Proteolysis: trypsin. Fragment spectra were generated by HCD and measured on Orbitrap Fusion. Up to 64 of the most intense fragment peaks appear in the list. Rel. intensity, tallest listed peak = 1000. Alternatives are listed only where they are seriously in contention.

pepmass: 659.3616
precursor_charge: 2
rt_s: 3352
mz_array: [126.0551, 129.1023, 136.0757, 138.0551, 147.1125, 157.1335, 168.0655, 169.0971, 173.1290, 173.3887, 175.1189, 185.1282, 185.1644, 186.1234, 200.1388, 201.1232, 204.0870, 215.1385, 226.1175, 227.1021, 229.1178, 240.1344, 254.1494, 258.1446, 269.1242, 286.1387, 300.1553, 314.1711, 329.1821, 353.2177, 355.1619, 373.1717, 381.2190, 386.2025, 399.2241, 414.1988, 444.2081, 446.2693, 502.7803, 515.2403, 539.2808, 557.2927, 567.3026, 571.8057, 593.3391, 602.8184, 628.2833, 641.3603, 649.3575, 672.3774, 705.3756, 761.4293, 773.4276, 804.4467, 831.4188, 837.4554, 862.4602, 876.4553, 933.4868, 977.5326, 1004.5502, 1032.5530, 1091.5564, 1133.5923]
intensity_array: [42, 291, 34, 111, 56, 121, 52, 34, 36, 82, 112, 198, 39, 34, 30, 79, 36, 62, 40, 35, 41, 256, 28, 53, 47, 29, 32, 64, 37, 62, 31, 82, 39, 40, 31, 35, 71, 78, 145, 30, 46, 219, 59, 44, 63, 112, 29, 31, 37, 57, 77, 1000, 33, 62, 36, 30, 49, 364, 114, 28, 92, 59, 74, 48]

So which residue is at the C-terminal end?
Arginine, written R.

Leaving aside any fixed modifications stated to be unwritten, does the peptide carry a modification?
Modifications to report: none.

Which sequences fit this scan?
LAEKDPAFASIR
How sure: 0.99

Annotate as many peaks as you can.
175.12 (y1); 446.27 (y4); 593.34 (y5); 761.43 (y7); 381.22 (y7^2); 876.46 (y8); 1004.55 (y9); 502.78 (y9^2); 1133.59 (y10); 567.30 (y10^2); 602.82 (y11^2); 185.13 (b2); 314.17 (b3); 557.29 (b5); 539.28 (b5-H2O); 157.13 (a2); 169.10 (internal PA); 173.13 (internal SI-CO); 201.12 (internal SI); 240.13 (internal EK-H2O); 258.14 (internal EK); 329.18 (internal AEK); 355.16 (internal EKD-H2O); 373.17 (internal EKD); 444.21 (internal AEKD)
Another precursor seems to contribute: VEGGGFTGQAGAIR, 2+, precursor 660.34. Ions: 229.12 (b2); 286.14 (b3); 672.38 (y7); 773.43 (y8); 1091.56 (y12)